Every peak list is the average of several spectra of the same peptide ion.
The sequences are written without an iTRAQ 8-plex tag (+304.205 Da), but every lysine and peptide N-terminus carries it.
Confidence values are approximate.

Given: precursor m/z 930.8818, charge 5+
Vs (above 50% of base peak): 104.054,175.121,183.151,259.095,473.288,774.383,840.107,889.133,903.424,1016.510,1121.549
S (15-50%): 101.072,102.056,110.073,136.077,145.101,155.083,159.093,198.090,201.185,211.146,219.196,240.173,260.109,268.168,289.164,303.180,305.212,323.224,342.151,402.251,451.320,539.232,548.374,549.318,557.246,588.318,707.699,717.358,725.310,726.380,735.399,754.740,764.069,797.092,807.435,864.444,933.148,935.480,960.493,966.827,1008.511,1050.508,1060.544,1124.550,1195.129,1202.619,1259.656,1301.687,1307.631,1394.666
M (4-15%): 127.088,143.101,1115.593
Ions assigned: Q immonium 101.07, E immonium 102.06, M immonium 104.05, H immonium 110.07, Y immonium 136.08, y1+ 175.12, internal GPI 268.17, y2+ 303.18, intact tag 305.21, y3+ 402.25, y4+ 473.29, b14+++ 726.38, b15+++ 764.07, b16+++ 797.09, b9++ 807.44, b17+++ 840.11, b18+++ 889.13, b13++ 1060.54, b7+ 1124.55, b16++ 1195.13, b17++ 1259.66
Assignment: GFYAEHDGKPFFDGLVEFMTSGPIVVSVLEGENAVQR (strong)
Elemental formula: C198[13C]14H321N51[15N]2O62S
Monoisotopic mass: 4649.3726 Da
Matched intensity: 38%
Cleavages seen: 12 of 36
Organism: Escherichia coli
Residues whose order the peaks leave open: G1-D7, G8-K9, P10-D13, M19-N33

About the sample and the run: Source species: Escherichia coli. The fragments were produced by HCD.